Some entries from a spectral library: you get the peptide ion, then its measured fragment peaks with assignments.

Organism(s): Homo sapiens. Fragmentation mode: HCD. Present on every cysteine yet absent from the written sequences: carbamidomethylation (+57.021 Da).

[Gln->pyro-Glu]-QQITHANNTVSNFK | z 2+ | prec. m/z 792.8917
110.072 (100)[imm H] 120.081 (67)[imm F]
129.103 (77)[y1-H2O] 130.086 (34)[y1-NH3]
147.113 (72)[y1] 239.113 (22)[int TH]
240.098 (32)[b2] 294.182 (58)[y2]
325.187 (19)[a3] 353.182 (31)[b3]
391.197 (18)[y3-NH3] 408.224 (36)[y3]
454.229 (25)[b4] 478.230 (28)[y4-NH3]
487.228 (29)[b9-H2O 2+] 495.257 (88)[y4]
563.295 (33)[a5] 566.281 (83)[y10 2+]
573.279 (23)[b5-H2O] 591.289 (54)[b5]
594.323 (21)[y5] 603.814 (27)
616.805 (39)[y11 2+] 627.858 (21)
662.328 (39)[b6] 695.372 (18)[y6]
776.368 (32)[b7] 784.379 (62)[p-NH3 2+]
890.409 (29)[b8] 923.460 (50)[y8]
973.450 (37)[b9-H2O] 991.462 (34)[b9]
994.496 (89)[y9] 1069.562 (26)
1072.519 (36)[b10-H2O] 1090.531 (25)[b10]
1131.554 (43)[y10] 1159.550 (23)[b11-H2O]
1232.598 (21)[y11] 1291.602 (31)[b12]
Confidence: 0.99

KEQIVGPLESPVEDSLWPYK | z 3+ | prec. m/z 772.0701
120.081 (19) 129.102 (17)[y1-H2O]
136.076 (16)[imm Y] 147.113 (19)[y1]
159.092 (19)[imm W] 169.134 (24)[int PV-CO]
175.119 (15) 197.129 (18)[int PV]
215.139 (61)[int LE-CO] 233.128 (13)
243.134 (29)[int LE] 244.165 (17)
268.165 (17)[int GPL] 279.097 (16)
310.177 (17)[y2] 326.171 (15)[int PVE]
392.181 (16) 407.229 (100)[y3]
410.241 (17) 441.197 (14)[int PVED]
499.288 (16)[b4] 528.229 (14)[int PVEDS]
593.308 (17)[y4] 598.356 (29)[b5]
600.334 (29) 655.283 (16)
655.378 (47)[b6] 702.394 (23)
801.461 (14) 865.513 (24)[b8]
908.452 (15)[y7] 944.467 (13)
994.561 (15)[b9] 1037.492 (34)[y8]
1043.558 (16) 1081.594 (13)[b10]
1229.623 (16) 1233.613 (23)[y10]
1255.653 (20) 1300.667 (17)
Confidence: 0.99